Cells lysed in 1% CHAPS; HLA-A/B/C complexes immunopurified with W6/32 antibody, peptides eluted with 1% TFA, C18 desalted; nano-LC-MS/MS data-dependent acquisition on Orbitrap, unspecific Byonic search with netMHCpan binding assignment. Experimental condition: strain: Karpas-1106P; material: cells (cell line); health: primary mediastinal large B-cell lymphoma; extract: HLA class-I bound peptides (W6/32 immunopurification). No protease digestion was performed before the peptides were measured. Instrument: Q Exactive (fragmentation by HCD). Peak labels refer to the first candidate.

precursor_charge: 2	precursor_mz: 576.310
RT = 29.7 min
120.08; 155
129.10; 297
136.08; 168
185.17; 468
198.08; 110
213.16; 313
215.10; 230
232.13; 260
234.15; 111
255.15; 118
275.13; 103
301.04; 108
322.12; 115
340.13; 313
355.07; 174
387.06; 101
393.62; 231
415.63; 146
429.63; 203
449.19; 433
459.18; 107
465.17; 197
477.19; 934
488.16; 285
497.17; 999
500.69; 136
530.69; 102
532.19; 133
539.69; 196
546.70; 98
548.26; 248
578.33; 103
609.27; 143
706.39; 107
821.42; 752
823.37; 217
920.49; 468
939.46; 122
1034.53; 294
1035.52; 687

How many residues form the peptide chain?
Length: 11 residues.

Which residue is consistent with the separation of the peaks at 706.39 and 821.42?
Spacing 115.03 -> aspartate (D), residue mass 115.03.

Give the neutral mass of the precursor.
1150.605 Da, the result of (m/z minus 1.00728) times 2.

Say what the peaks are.
232.13: y2+, 939.46: y9+, 213.16: b2+, 578.33: b5+, 706.39: b7+, 821.42: b8+, 920.49: b9+, 1034.53: b10+, 215.10: y2-NH3+, 823.37: y8-NH3+, 1035.52: y10-NH3+, 185.17: a2+

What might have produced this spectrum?
VLVEHGADVNV - secure

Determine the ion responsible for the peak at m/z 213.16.
You are looking at b2+ at m/z 213.16, which corresponds to the first 2 residues (VL), charge 1+.

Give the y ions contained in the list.
y2 and y9.